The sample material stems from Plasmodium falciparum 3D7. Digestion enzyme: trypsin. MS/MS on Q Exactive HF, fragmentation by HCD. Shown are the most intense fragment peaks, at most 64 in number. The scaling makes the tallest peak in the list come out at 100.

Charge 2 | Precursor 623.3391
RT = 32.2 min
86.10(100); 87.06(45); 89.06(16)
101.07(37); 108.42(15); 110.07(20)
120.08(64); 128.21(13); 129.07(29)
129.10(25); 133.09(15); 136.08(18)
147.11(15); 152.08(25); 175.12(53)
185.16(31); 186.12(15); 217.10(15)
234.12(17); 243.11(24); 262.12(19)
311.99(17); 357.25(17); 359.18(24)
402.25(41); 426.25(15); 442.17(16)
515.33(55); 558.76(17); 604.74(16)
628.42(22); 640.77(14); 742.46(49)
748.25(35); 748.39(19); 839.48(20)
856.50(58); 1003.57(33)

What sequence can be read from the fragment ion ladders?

At charge 2+, a precursor m/z of 623.3391 gives a neutral mass of 1244.664 Da.

y ions, from the C-terminus, starting at water plus a proton (19.018):
y1 175.12: +156.10 = R
y3 402.25: +227.13 = tentatively A + R, or L/I + N, or Q + V, order unknown
y4 515.33: +113.08 = L/I
y5 628.42: +113.09 = L/I
y6 742.46: +114.04 = N
y7 856.50: +114.04 = N
y8 1003.57: +147.07 = F
Final y -> MH+: 242.10 = tentatively N + Q, order unknown

Reading the b ions from the N-terminus, with a proton (1.007) as the start:
b 129.07: +128.06 = tentatively Q, or A + G, order unknown
b 243.11: +114.04 = N

From these steps alone: [128.06 Da]NFNNLL[227.13 Da]R. L stands for leucine or isoleucine, which have the same mass.

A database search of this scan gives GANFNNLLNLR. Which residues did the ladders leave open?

Gap 128.06 -> GA (128.059)
Gap 227.13 -> NL (227.127)
Calculated mass 1244.663 Da; observed 1244.664 Da.

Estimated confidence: 99%
Peak assignments: 175.12 = y1, 402.25 = y3, 515.33 = y4, 628.42 = y5, 742.46 = y6, 856.50 = y7, 1003.57 = y8, 129.07 = b2, 243.11 = b3, 839.48 = y7-NH3, 101.07 = a2, 234.12 = int NF-CO, 262.12 = int NF, 86.10 = L/I immonium, 87.06 = N immonium, 120.08 = F immonium